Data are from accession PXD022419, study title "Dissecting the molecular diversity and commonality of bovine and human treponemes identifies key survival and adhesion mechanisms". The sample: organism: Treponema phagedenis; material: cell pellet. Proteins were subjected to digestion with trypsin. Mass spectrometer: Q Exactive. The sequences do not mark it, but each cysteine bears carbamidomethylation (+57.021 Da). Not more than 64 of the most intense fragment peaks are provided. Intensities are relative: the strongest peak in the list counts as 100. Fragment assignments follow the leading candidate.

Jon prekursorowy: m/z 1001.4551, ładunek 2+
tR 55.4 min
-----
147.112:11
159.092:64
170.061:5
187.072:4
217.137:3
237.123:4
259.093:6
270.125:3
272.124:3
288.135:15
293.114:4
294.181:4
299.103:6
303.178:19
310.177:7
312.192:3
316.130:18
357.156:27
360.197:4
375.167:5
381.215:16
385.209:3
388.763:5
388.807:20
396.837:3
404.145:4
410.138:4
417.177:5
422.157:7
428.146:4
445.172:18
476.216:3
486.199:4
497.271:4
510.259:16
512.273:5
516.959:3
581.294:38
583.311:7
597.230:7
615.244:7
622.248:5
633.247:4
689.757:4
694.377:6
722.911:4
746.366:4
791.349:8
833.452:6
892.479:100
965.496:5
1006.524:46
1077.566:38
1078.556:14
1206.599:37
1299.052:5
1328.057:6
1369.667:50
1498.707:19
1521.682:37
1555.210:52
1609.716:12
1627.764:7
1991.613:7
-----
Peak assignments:
  147.112 y1
  310.177 y2
  381.215 y3
  510.259 y4
  581.294 y5
  694.377 y6
  892.479 y8
  1006.524 y9
  1077.566 y10
  1206.599 y11
  1369.667 y12
  1498.707 y13
  1627.764 y14
  375.167 b3
  633.247 b5
  357.156 b3-H2O
  486.199 b4-H2O
  615.244 b5-H2O
  259.093 int. EE
  270.125 int. TW-H2O
  272.124 int. AEA
  288.135 int. TW
  293.114 int. EY
  294.181 int. PTL-H2O
  312.192 int. PTL
  316.130 int. WE
  385.209 int. LAEA
  404.145 int. EEY-H2O
  417.177 int. TWE
  422.157 int. EEY
  445.172 int. WEE
  512.273 int. PTLAE
  583.311 int. PTLAEA
  159.092 imm(W)
Shortlist:
1) STWEEYEANPTLAEAYK | 0.99
Chemical formula: C90H128N20O32 | Mass error: -2.3 ppm | Backbone bonds with an ion: 13 of 16 | Neutral mass: 2000.896 Da | Cleavage: one end was not made by the enzyme